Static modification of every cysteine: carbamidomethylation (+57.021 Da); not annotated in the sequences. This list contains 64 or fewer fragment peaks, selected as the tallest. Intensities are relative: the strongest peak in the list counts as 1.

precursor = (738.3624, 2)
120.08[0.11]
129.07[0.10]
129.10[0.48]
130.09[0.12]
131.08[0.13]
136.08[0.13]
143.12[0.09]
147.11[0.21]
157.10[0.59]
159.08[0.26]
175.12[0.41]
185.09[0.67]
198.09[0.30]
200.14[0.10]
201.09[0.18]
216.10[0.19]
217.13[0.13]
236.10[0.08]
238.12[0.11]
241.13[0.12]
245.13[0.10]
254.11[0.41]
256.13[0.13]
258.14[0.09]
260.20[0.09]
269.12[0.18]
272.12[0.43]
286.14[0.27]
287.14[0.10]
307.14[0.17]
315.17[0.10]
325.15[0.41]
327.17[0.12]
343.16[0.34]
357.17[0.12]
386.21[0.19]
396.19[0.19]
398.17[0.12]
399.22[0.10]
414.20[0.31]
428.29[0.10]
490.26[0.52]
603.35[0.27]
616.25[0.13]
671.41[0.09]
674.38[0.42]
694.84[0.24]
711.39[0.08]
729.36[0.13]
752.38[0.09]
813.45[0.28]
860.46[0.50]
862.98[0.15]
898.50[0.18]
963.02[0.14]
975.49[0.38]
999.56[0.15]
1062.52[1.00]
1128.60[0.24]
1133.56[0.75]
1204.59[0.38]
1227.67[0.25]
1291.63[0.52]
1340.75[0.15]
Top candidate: SPSAASDWAISLDR [99%]
Calculated monoisotopic mass: 1474.7052 Da | Precursor error: +3.4 ppm | Explained intensity: 64% | Cleavages seen: 11 of 13 | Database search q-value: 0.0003
Assignments:
175.12	y1
490.26	y4
603.35	y5
674.38	y6
860.46	y7
975.49	y8
1062.52	y9
1133.56	y10
1204.59	y11
1291.63	y12
694.84	y13 2+
185.09	b2
272.12	b3
343.16	b4
414.20	b5
616.25	b7
386.21	y3-NH3
254.11	b3-H2O
325.15	b4-H2O
396.19	b5-H2O
157.10	a2
315.17	a4
729.36	parent-H2O 2+
131.08	int. SA-CO
159.08	int. SA
238.12	int. PSA-H2O
256.13	int. PSA
327.17	int. PSAA
Likely interfering peptide: AGSAEAVADVIVEDNVSRPAIK [z=3] - b2 129.07, y1 147.11, b3 216.10, y2 260.20, b4 287.14, y9 999.56, y10 1128.60, y11 1227.67, y12 1340.75

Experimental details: Organism of origin: Psylliodes chrysocephalus. Sample conditions: material: whole body, adult females (pool of 4). The proteins were cleaved with trypsin. The spectra come from Q Exactive, and fragmentation was by HCD.